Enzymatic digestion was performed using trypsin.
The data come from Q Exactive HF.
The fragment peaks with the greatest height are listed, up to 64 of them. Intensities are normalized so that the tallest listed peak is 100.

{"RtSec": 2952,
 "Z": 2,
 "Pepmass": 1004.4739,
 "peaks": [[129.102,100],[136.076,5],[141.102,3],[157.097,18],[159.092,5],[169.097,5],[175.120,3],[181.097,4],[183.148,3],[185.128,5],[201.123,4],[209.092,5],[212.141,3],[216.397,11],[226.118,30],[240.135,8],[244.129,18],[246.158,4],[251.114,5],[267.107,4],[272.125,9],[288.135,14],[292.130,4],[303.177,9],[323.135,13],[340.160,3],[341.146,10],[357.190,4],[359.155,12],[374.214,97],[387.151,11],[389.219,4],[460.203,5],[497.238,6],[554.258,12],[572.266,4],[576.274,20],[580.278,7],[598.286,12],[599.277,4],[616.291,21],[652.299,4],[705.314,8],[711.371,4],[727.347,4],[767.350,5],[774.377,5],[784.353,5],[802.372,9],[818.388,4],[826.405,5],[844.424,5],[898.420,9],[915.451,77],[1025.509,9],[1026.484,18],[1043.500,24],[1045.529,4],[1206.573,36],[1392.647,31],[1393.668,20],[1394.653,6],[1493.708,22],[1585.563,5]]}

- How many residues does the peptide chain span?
  The peptide is 17 residues long.

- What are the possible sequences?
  {"GVDDKTWYQPLESDQRA": 0.99}

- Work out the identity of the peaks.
  129.102 a2+; 374.214 y3+; 915.451 y8+; 1206.573 y10+; 1392.647 y11+; 226.118 internal-QP; 1043.500 y9+; 1493.708 y12+; 616.291 b6+; 576.274 y5+; 244.129 a3+; 1026.484 y9-NH3+; 157.097 b2+; 288.135 internal-TW; 598.286 b6-H2O+; 359.155 a4+; 387.151 b4+; 272.125 b3+; 898.420 y8-NH3+; 802.372 b7+; 1025.509 y9-H2O+; 705.314 y6+; 497.238 b5-H2O+; 159.092 imm W; 774.377 a7+; 136.076 imm Y; 784.353 b7-H2O+; 460.203 internal-DDKT; 818.388 y7+; 357.190 y3-NH3+; 292.130 internal-YQ; 246.158 y2+

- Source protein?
  Uncharacterized protein (IFM46972_02902, A0A8H3NAR4, Aspergillus udagawae), residues 254 to 270 (other genes whose proteins hold it: 6).

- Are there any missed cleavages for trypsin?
  2, located after K5 and R16.

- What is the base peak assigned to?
  mz=129.102; ion=a2+; description=the first 2 residues (GV), charge 1+, minus CO